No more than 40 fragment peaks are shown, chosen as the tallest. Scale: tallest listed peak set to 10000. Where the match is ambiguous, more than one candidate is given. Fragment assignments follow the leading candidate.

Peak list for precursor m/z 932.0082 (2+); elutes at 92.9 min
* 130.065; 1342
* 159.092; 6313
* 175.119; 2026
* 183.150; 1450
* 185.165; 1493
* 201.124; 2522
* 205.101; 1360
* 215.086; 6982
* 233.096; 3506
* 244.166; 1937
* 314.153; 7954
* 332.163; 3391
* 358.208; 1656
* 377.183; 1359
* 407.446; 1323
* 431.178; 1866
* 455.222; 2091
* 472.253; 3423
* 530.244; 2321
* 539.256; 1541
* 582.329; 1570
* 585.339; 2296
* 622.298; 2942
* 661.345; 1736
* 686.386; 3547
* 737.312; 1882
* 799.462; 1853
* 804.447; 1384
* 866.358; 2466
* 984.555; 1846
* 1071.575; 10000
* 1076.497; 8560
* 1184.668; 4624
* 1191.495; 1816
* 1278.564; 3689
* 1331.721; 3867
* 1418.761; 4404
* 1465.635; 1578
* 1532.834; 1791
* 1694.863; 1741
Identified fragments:
201.124 → internal-TV
205.101 → a2
215.086 → b2-H2O
233.096 → b2
244.166 → y2
314.153 → b3-H2O
332.163 → b3
358.208 → y3
455.222 → y4-NH3
472.253 → y4
585.339 → y5
661.345 → b6-H2O
686.386 → y6
799.462 → y7
984.555 → y9
1071.575 → y10
1184.668 → y11
1331.721 → y12
1418.761 → y13
Rank 1: MTVLSFISNALTLNNPK (0.99)
Modified residues: none | Formula: C83H139N21O25S | Calculated mass: 1861.9972 Da | Share of listed intensity explained: 58% | Bonds covered: 13 of 16 | Measured neutral mass: 1862.002 Da | Order not fixed by the main ion series: M1-T2, N9-A10, P16-K17

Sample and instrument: The protease here was trypsin. The method of fragmentation was HCD.